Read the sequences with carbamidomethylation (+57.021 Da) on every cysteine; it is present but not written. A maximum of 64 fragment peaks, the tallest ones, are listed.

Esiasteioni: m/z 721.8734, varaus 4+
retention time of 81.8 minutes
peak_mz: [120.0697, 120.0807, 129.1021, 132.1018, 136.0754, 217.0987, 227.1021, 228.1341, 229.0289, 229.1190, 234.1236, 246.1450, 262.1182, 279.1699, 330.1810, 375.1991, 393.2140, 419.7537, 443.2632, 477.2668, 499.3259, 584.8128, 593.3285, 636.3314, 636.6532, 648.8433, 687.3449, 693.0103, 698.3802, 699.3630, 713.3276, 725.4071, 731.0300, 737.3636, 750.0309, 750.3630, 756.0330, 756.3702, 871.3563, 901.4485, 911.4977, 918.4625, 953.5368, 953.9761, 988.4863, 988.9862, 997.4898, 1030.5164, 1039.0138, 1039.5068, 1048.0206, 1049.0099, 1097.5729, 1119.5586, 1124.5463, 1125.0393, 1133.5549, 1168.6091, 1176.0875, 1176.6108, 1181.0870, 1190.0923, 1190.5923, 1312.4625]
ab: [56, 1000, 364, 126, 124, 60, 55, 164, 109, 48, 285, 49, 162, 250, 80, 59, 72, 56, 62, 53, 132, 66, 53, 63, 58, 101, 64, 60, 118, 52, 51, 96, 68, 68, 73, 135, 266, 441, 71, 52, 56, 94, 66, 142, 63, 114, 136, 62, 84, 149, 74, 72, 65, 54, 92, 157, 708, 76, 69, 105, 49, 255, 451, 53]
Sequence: KKIEPELDGSAQVTSHDASTNGLINFI
ID confidence: 0.99
Modified residues: none
Molecular formula: C125H202N34O44
Precursor mass error: +1.1 ppm
Intensity explained: 78%
Bond coverage: 18 of 26
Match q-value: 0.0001
Protein: Glucose-6-phosphate isomerase (GPI, P06744)
Taxon: Homo sapiens
Neutral mass: 2883.464 Da
Order not fixed by the main ion series: I3-E4, P5-E6, G9-S10, T14-D17, N21-G22
Assignments: 132.1018 -> y_1 | 279.1699 -> y_2 | 393.2140 -> y_3 | 129.1021 -> b_2(2+) | 499.3259 -> b_4 | 725.4071 -> b_6 | 419.7537 -> b_7(2+) | 953.5368 -> b_8 | 477.2668 -> b_8(2+) | 1097.5729 -> b_10 | 1168.6091 -> b_11 | 584.8128 -> b_11(2+) | 648.8433 -> b_12(2+) | 698.3802 -> b_13(2+) | 918.4625 -> b_17(2+) | 953.9761 -> b_18(2+) | 636.3314 -> b_18(3+) | 997.4898 -> b_19(2+) | 1048.0206 -> b_20(2+) | 1133.5549 -> b_22(2+) | 756.0330 -> b_22(3+) | 1190.0923 -> b_23(2+) | 988.4863 -> b_19-18(2+) | 988.9862 -> b_19-17(2+) | 1039.0138 -> b_20-18(2+) | 1039.5068 -> b_20-17(2+) | 1124.5463 -> b_22-18(2+) | 1125.0393 -> b_22-17(2+) | 1181.0870 -> b_23-18(2+) | 227.1021 -> internal-EP | 228.1341 -> internal-QV | 229.1190 -> internal-LD | 234.1236 -> internal-NF-28 | 262.1182 -> internal-NF | 120.0807 -> Imm-F | 756.3702 -> b_22(3+)+i | 1190.5923 -> b_23(2+)+i

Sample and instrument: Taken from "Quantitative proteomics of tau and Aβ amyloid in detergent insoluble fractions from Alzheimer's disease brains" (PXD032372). This one is from Homo sapiens. Sample details: material: frontal cortex; clinical group: Alzheimer's disease. Protease for the digest: Lys-N. Spectra were recorded on Orbitrap Eclipse using HCD fragmentation.